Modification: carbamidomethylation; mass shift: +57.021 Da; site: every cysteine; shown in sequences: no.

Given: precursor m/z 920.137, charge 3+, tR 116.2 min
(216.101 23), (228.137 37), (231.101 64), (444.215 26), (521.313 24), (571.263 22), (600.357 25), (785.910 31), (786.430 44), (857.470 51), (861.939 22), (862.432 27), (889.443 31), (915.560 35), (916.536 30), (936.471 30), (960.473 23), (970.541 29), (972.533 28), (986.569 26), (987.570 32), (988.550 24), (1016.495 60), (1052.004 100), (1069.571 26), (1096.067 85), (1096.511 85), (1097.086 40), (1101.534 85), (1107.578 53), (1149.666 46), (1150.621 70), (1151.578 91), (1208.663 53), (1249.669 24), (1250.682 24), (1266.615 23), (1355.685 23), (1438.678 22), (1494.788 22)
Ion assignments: 600.357 (y5), 786.430 (y6), 857.470 (y7), 970.541 (y8), 1208.663 (y10), 785.910 (y13^2), 936.471 (y16^2), 1016.495 (y17^2), 1052.004 (y18^2), 1101.534 (y19^2), 228.137 (b2), 444.215 (internal-NTEV)
Possible identities:
1) INTEVVACSVDSQFTHLAWINTPR, probability 0.90
PTMs: only the fixed ones | Formula: C121H188N34O38S | Theoretical neutral mass: 2757.3544 Da | Share of listed intensity explained: 35% | Backbone bonds with an ion: 11 of 23 | Order not shown by the fragments: I1-N2, T3-V5, S9-D11, S12-F14, T15-H16, I20-R24

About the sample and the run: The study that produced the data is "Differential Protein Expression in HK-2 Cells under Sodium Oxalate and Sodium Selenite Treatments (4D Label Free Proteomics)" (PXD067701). Source species: Homo sapiens. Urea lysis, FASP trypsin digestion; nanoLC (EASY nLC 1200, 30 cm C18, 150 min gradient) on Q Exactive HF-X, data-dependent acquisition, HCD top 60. Recorded for this sample: strain: HK-2; material: cells; treatment: sodium oxalate. The protease here was trypsin. The fragments were produced by HCD.